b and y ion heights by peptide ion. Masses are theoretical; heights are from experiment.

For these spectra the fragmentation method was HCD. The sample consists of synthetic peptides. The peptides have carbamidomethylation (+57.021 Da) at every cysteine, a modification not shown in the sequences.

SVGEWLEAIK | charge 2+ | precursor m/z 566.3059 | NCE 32
	147.113 : 9 "y1"
	187.108 : 41 "b2"
	244.129 : 10 "b3"
	260.197 : 5 "y2"
	331.234 : 13 "y3"
	380.224 : 2 "y6++"
	460.277 : 14 "y4"
	473.256 : 1 "y8++"
	522.790 : 1 "y9++"
	559.251 : 1 "b5"
	573.361 : 14 "y5"
	672.335 : 1 "b6"
	759.440 : 30 "y6"
	872.415 : 1 "b8"
	888.483 : 7 "y7"
	945.504 : 100 "y8"
	1044.572 : 1 "y9"

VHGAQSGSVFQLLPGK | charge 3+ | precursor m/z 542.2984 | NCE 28
	147.113 : 12 "y1"
	204.134 : 9 "y2"
	237.135 : 4 "b2"
	294.156 : 2 "b3"
	301.187 : 100 "y3"
	362.672 : 7 "b8++"
	401.745 : 16 "y7++"
	414.271 : 22 "y4"
	485.741 : 5 "b10++"
	493.252 : 7 "b5"
	527.355 : 25 "y5"
	549.770 : 14 "b11++"
	606.312 : 10 "b12++"
	637.305 : 8 "b7"
	655.414 : 19 "y6"
	724.337 : 28 "b8"
	802.482 : 38 "y7"
	823.406 : 26 "b9"
	901.551 : 4 "y8"
	970.474 : 6 "b10"
	1098.533 : 9 "b11"
	1211.617 : 4 "b12"

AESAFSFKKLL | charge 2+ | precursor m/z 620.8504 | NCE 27
	132.102 : 11 "y1"
	201.087 : 73 "b2"
	245.186 : 37 "y2"
	288.119 : 25 "b3"
	359.156 : 16 "b4"
	373.281 : 21 "y3"
	441.776 : 15 "y7++"
	477.295 : 16 "y8++"
	498.761 : 9 "b9++"
	501.376 : 10 "y4"
	520.811 : 98 "y9++"
	555.303 : 100 "b10++"
	585.332 : 19 "y10++"
	648.444 : 15 "y5"
	735.476 : 43 "y6"
	882.545 : 42 "y7"
	953.582 : 17 "y8"
	996.515 : 38 "b9"
	1040.614 : 49 "y9"
	1109.599 : 12 "b10"

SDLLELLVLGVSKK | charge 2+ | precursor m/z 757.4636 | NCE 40
	147.113 : 75 "y1"
	203.066 : 38 "b2"
	275.208 : 20 "y2"
	316.150 : 100 "b3"
	362.240 : 41 "y3"
	429.234 : 27 "b4"
	461.308 : 10 "y4"
	518.330 : 48 "y5"
	558.277 : 24 "b5"
	631.414 : 54 "y6"
	671.361 : 11 "b6"
	730.482 : 37 "y7"
	843.566 : 37 "y8"
	956.650 : 27 "y9"
	1085.693 : 29 "y10"
	1198.777 : 11 "y11"

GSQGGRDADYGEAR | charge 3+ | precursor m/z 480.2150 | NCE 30
	145.061 : 10 "b2"
	175.119 : 6 "y1"
	246.156 : 20 "y2"
	298.145 : 3 "y5++"
	375.199 : 5 "y3"
	432.220 : 26 "y4"
	555.252 : 13 "y10++"
	583.763 : 100 "y11++"
	595.283 : 22 "y5"
	647.792 : 40 "y12++"
	710.310 : 4 "y6"
	844.354 : 5 "b9"